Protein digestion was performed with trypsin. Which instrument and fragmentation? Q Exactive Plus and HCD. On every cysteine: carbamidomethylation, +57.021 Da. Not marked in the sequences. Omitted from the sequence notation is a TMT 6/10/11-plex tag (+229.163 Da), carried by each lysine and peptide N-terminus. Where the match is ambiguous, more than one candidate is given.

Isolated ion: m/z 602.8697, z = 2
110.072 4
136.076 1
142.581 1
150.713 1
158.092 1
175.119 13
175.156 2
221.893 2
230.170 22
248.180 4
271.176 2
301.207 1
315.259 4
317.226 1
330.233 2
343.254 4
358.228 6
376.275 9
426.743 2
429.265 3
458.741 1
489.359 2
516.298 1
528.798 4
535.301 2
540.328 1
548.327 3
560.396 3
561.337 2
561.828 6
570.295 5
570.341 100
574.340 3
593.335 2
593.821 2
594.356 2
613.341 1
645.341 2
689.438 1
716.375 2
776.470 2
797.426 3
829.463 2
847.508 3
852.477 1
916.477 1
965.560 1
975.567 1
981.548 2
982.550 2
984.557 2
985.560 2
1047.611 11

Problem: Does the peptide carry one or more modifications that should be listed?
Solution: No modifications to list.

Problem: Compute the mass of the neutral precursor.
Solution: Take the m/z, subtract 1.00728, multiply what remains by 2, and you get 1203.725 Da.

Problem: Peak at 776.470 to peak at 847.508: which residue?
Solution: Gap of 71.038 observed, consistent with residue mass 71.037 for alanine (A).

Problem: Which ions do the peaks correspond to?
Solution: 230.17: tag ion, 330.23: a1, 358.23: b1, 376.28: y1, 429.27: b2, 489.36: y2, 516.30: b3, 560.40: y3, 594.36: prec-NH3++, 645.34: b4, 689.44: y4, 716.38: b5, 776.47: y5, 829.46: b6, 847.51: y6

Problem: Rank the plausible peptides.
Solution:
#1 QASEAIK - near certain

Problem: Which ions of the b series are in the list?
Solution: b1, b2, b3, b4, b5 and b6.

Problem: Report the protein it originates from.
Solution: P22 coat protein-gene protein 5 (DQK91_08575, A0A6P1ZLJ1), residues 105 to 111; the same sequence is also encoded elsewhere (other genes: 1).

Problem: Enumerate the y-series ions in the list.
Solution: y1, y2, y3, y4, y5 and y6.

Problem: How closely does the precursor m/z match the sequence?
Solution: m/z calculated: 602.8687. Resulting error: +1.6 ppm.